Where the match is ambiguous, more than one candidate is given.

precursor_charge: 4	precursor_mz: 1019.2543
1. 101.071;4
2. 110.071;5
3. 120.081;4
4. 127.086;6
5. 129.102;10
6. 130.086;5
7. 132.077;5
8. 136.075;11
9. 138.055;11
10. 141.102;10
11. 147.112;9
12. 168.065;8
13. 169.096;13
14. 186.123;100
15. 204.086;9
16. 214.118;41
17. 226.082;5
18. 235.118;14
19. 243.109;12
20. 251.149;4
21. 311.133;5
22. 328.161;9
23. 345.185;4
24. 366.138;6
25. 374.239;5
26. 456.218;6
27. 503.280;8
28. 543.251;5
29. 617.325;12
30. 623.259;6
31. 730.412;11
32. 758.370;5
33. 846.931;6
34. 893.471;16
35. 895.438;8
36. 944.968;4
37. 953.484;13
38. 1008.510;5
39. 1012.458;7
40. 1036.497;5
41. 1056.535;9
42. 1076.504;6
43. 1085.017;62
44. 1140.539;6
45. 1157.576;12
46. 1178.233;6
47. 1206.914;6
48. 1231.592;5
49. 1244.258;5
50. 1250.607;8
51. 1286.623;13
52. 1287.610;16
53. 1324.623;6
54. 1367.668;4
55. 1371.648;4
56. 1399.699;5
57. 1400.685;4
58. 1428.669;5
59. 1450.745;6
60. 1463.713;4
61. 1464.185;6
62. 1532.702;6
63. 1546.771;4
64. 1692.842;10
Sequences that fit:
- NVNQSLLELHALASDKGDPHLC[Carbamidomethyl]DFLETYYLNEQVK | firm
Modified residues: carbamidomethylation on C22
Monoisotopic mass: 4072.9840 Da
Protein: Ferritin, mitochondrial (FTMT, Q8N4E7)
Residues: 169-203
Protein's organism: Homo sapiens
Neutral mass: 4072.988 Da
Order not fixed by the main ion series: N1-V2, L6-H10, A11-L12, A13-D18, H20-D23, Q33-V34
Peak identities: imm Q (101.071) | imm H (110.071) | imm F (120.081) | y1-H2O (129.102) | y1-NH3 (130.086) | imm Y (136.075) | y1 (147.112) | a2 (186.123) | b2 (214.118) | int(PH) (235.118) | int(NQ) (243.109) | int(LH) (251.149) | b3-NH3 (311.133) | b3 (328.161) | y3 (374.239) | b4 (456.218) | y4 (503.280) | b5 (543.251) | y5 (617.325) | int(PHLC[Carbamidomethyl]D) (623.259) | y6 (730.412) | y7 (893.471) | b18-NH3(2+) (944.968) | b18(2+) (953.484) | y16(2+) (1036.497) | y8 (1056.535) | y17-NH3(2+) (1076.504) | y17(2+) (1085.017) | y9 (1157.576) | y31(3+) (1206.914) | y10 (1286.623) | y23(2+) (1371.648) | y11 (1399.699) | y25(2+) (1463.713) | y12 (1546.771)

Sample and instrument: Derived from Homo sapiens. Experimental condition: material: ejaculated spermatozoa. Proteins were digested with trypsin. Fragmentation = HCD.